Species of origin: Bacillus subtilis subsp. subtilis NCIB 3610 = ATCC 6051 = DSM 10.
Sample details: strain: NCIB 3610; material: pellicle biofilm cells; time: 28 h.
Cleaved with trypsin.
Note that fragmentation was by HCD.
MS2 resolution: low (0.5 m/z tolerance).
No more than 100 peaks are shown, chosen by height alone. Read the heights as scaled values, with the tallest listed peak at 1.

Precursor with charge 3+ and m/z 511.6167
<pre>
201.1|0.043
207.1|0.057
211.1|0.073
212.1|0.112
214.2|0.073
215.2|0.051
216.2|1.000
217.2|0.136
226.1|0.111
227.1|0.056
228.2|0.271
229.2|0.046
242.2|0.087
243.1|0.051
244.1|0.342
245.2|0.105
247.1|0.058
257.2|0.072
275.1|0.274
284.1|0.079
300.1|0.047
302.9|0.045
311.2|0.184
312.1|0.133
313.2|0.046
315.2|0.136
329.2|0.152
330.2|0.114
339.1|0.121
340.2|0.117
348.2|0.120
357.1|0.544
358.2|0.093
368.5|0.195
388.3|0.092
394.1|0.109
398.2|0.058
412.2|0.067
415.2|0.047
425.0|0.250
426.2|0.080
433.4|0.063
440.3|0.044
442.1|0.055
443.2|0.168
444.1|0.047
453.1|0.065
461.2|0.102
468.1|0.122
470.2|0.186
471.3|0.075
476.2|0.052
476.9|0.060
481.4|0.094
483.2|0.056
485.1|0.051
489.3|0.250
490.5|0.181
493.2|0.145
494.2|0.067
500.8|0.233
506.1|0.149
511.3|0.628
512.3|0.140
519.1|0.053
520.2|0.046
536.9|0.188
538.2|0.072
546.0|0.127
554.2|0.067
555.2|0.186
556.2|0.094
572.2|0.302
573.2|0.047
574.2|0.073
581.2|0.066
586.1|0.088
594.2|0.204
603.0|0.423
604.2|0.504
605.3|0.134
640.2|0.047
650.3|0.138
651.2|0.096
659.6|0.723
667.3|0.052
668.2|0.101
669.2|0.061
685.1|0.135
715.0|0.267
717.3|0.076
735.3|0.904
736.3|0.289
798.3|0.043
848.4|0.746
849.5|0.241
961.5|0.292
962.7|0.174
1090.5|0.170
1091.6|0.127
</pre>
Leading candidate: SQINELLMDTIKK (very strong)
Modifications: none | Formula: C66H117N17O22S | Error: +0.2 ppm | Share of listed intensity explained: 49% | Bonds covered: 10 of 12 | Protein match: Putative efflux system protein YvrP (yvrP, O35007) | Position in protein: 229-241 | Neutral mass: 1531.828 Da | Order not shown by the fragments: S1-Q2
Labelled peaks:
  216.2 b_2
  257.2 y_2-H2O
  275.1 y_2
  329.2 b_3
  368.5 y_6++
  388.3 y_3
  425.0 b_4-H2O or y_7++
  443.2 b_4
  444.1 b_4 13C
  481.4 y_8++
  489.3 y_4
  546.0 y_9++
  554.2 b_5-H2O
  572.2 b_5
  603.0 y_10++
  604.2 y_5
  605.3 y_5 13C
  659.6 y_11++
  667.3 b_6-H2O
  717.3 y_6-H2O
  735.3 y_6
  736.3 y_6 13C
  798.3 b_7
  848.4 y_7
  849.5 y_7 13C
  961.5 y_8
  962.7 y_8 13C
  1090.5 y_9
  1091.6 y_9 13C